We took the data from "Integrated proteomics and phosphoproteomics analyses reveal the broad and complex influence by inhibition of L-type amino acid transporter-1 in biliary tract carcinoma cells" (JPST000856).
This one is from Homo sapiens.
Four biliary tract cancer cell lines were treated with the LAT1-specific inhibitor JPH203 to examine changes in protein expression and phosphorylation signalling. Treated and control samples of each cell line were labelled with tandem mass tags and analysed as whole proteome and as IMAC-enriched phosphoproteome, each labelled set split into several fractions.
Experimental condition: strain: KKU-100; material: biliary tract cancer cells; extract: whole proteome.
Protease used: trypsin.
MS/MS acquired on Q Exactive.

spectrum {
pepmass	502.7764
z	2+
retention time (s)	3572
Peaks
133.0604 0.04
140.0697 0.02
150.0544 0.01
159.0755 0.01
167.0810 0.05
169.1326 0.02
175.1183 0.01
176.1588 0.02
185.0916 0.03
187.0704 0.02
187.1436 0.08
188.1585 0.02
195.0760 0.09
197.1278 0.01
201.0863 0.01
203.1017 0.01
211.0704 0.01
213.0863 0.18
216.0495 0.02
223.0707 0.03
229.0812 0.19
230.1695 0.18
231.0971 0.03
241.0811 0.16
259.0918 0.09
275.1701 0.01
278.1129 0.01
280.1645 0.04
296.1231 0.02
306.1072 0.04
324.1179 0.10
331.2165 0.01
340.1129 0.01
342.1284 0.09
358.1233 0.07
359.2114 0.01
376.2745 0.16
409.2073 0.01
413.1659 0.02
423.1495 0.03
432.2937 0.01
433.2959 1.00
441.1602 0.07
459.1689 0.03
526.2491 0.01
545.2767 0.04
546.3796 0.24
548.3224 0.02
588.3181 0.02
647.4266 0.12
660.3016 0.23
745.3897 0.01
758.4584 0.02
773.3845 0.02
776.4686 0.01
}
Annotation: y1 +K(tmt) at 376.27 | y2 +G at 433.30 | y3 +I at 546.38 | y4 +T at 647.43 | y5 +E at 776.47 | b2 +(ac)-GE at 229.08 | b3 +E at 358.12 | b4 +T at 459.17 | y5-18 at 758.46 | b2-18 at 211.07 | b3-18 at 340.11 | b4-18 at 441.16 | a2 at 201.09 | internal-ET-28 at 203.10 | internal-ET-18 at 213.09 | internal-ET at 231.10 | internal-EE-18 at 241.08 | internal-EE at 259.09 | tag ion at 230.17
Likeliest peptide: (ac)-GEETIGK(tmt)
ID confidence: near certain, 99%
Formula: C40[13C]4H74N9[15N]O16; Theoretical neutral mass: 1003.5389 Da; Error: -0.6 ppm; Matched intensity: 68%; Bond coverage: 5 of 6; Precursor neutral mass: 1003.538 Da; Residues the ladder does not order: G1-E2